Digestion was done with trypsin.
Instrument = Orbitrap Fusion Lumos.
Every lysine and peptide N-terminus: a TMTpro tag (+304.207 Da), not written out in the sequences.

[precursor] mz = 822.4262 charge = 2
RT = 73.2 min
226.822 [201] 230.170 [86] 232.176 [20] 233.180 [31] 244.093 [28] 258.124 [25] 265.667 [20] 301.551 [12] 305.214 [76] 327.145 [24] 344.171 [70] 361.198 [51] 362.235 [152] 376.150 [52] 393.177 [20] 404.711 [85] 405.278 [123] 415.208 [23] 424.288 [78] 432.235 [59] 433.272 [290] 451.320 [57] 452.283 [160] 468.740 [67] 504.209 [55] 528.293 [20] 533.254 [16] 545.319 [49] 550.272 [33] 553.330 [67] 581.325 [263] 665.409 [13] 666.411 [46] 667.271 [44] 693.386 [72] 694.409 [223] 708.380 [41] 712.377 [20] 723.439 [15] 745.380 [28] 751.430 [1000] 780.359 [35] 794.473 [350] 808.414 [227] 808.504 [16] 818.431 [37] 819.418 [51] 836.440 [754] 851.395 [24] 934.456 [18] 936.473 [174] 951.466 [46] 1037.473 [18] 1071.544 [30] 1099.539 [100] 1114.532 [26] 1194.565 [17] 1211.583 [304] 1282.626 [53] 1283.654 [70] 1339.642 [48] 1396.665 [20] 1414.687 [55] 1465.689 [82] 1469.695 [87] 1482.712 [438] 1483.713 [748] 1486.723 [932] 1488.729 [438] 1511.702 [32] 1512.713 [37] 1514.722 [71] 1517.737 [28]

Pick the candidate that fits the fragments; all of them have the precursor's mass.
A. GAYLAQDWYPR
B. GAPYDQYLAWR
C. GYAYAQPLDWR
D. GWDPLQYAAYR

(B)

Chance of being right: 0.99
Peak identities:
361.198 y(2)
432.235 y(3)
545.319 y(4)
708.380 y(5)
836.440 y(6)
951.466 y(7)
1114.532 y(8)
1211.583 y(9)
1282.626 y(10)
362.235 b(1)
433.272 b(2)
693.386 b(4)
808.414 b(5)
936.473 b(6)
1099.539 b(7)
1283.654 b(9)
344.171 y(2)-NH3
415.208 y(3)-NH3
528.293 y(4)-NH3
819.418 y(6)-NH3
1194.565 y(9)-NH3
405.278 a(2)
1071.544 a(7)
376.150 internal PYD
504.209 internal PYDQ
667.271 internal PYDQY
780.359 internal PYDQYL
305.214 cleaved tag